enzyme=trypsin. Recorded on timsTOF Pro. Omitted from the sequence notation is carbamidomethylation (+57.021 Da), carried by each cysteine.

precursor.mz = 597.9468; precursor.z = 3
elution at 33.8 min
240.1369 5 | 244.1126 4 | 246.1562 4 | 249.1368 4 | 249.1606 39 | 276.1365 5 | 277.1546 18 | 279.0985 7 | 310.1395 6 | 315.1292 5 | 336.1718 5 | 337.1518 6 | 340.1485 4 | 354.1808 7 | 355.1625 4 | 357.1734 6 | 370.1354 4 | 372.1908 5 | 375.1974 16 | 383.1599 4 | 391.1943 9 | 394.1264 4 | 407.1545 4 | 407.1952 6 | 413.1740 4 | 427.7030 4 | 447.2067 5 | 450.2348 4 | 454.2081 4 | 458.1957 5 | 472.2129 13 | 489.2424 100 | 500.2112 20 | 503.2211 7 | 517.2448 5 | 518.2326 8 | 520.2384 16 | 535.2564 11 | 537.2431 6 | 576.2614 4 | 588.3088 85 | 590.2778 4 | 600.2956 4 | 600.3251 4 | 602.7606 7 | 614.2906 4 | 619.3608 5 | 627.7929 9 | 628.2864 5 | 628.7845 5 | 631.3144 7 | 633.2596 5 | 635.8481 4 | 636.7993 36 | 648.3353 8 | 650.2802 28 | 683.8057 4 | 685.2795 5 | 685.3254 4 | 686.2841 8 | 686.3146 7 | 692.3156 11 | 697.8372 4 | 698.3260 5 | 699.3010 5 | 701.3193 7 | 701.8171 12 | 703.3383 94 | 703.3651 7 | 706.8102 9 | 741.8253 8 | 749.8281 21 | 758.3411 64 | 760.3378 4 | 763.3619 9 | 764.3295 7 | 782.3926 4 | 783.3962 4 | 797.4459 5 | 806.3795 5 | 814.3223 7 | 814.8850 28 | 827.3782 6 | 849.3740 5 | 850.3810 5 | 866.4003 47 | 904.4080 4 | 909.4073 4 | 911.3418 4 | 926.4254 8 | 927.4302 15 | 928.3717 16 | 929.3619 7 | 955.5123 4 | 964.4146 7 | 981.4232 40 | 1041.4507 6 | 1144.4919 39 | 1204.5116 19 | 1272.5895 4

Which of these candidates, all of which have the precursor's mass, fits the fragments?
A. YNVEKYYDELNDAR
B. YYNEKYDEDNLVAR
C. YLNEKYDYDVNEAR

Answer: C

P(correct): 99%
Interpreted peaks: 489.2424 y4; 703.3383 y6; 588.3088 y5; 758.3411 y12++; 866.4003 y7; 981.4232 y8; 249.1606 a2; 1144.4919 y9; 636.7993 y10++; 814.8850 y13++; 749.8281 y12-NH3++; 1204.5116 b9; 277.1546 b2; 375.1974 y3; 520.2384 b4; 472.2129 y4-NH3; 692.3156 y11-H2O++; 627.7929 y10-H2O++; 391.1943 b3; 648.3353 b5; 926.4254 b7; 631.3144 b5-NH3; 686.3146 y6-NH3; 602.7606 b9++; 964.4146 y8-NH3; 701.3193 y11++; 279.0985 int. YD; 503.2211 b4-NH3; 407.1952 int. KYD; 806.3795 y13-NH3++; 315.1292 int. NEA; 628.7845 y10-NH3++ 13C; 372.1908 int. NEK; 850.3810 y7-NH3 13C; 628.2864 y10-NH3++; 849.3740 y7-NH3; 246.1562 y2; 909.4073 b7-NH3; 394.1264 int. DYD; 1272.5895 y10; 685.3254 y6-H2O